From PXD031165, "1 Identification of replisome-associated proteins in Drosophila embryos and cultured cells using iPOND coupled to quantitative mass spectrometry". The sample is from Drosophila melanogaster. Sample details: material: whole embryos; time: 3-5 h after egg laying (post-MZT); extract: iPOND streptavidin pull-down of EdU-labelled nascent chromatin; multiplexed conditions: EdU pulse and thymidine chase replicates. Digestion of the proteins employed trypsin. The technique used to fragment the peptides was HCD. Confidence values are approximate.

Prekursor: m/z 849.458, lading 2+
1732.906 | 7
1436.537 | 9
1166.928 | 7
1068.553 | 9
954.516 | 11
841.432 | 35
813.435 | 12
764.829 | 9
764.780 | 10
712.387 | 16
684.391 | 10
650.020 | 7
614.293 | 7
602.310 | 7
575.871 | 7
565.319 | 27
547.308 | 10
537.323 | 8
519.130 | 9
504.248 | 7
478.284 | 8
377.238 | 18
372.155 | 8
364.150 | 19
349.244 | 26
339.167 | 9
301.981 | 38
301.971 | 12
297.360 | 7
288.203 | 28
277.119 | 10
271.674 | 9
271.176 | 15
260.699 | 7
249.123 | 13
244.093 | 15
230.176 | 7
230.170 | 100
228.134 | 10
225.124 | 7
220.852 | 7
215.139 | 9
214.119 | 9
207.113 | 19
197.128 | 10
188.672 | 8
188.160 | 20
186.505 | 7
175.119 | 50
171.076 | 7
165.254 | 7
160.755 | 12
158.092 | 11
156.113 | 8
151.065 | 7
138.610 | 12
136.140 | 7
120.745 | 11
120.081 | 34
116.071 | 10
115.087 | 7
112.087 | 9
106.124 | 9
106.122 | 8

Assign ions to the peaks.
  175.119 y1 +R
  288.203 y2 +L
  377.238 b1 +[TMT6plex]-F
  478.284 b2 +T
  565.319 b3 +S
  712.387 b4 +F
  841.432 b5 +E
  954.516 b6 +L
  1068.553 b7 +N
  158.092 y1-NH3
  271.176 y2-NH3
  547.308 b3-H2O
  349.244 a1
  537.323 a3
  684.391 a4
  813.435 a5
  364.150 int. SFE
  504.248 int. FELN
  112.087 imm. R-NH3
  120.081 imm. F
  230.170 cleaved tag

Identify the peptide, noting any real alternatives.
[TMT6plex]-FTSFELNVNELR
Conf.: very strong

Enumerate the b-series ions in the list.
b1, b2, b3, b4, b5, b6 and b7.

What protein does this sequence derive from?
Nucleoprotein TPR (Mgtor, A1Z8P9), residues 71 to 82; the same sequence is also encoded elsewhere (other genes: 1).

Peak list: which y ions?
y1 and y2.